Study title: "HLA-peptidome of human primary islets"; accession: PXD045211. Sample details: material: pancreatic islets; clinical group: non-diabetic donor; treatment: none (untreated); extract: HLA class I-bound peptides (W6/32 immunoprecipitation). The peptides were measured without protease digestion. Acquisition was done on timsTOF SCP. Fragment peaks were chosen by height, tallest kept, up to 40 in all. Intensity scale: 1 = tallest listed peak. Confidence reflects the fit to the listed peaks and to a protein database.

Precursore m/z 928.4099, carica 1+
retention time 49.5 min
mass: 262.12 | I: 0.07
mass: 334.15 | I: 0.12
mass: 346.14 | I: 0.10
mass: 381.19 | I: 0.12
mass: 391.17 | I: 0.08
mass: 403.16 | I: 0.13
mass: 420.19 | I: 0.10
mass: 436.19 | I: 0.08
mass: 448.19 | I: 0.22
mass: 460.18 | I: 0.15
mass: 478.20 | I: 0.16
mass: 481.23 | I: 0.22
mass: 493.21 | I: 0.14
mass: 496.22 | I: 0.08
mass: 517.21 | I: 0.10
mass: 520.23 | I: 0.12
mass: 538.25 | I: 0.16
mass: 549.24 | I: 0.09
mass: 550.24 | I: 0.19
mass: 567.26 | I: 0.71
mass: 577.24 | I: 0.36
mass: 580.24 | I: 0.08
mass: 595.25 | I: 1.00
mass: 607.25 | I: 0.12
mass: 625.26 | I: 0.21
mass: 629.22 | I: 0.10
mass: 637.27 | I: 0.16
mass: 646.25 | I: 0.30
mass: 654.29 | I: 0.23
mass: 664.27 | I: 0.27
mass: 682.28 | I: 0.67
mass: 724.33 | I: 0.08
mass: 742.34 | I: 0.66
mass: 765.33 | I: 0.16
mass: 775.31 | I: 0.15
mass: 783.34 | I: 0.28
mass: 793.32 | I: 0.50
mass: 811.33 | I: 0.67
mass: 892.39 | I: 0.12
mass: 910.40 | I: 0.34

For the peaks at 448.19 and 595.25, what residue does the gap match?
The gap comes to 147.06. The residue that fits is phenylalanine (F), residue mass 147.07.

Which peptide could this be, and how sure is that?
GEFGGFSEV (probable)

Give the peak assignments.
y4 = 481.23, y5 = 538.25, y7 = 742.34, b4 = 391.17, b5 = 448.19, b6 = 595.25, b7 = 682.28, b8 = 811.33, y5-18 = 520.23, y7-18 = 724.33, b6-18 = 577.24, b7-18 = 664.27, b8-18 = 793.32, a5 = 420.19, a6 = 567.26, a7 = 654.29, a8 = 783.34, p-18 = 910.40, FGG internal = 262.12

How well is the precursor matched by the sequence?
Calculation gives m/z 928.4047, hence an error of +5.6 ppm.

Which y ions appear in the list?
y4, y5 and y7.

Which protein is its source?
Aftiphilin (AFTPH, Q6ULP2), residues 29 to 37.

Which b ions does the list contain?
b4, b5, b6, b7 and b8.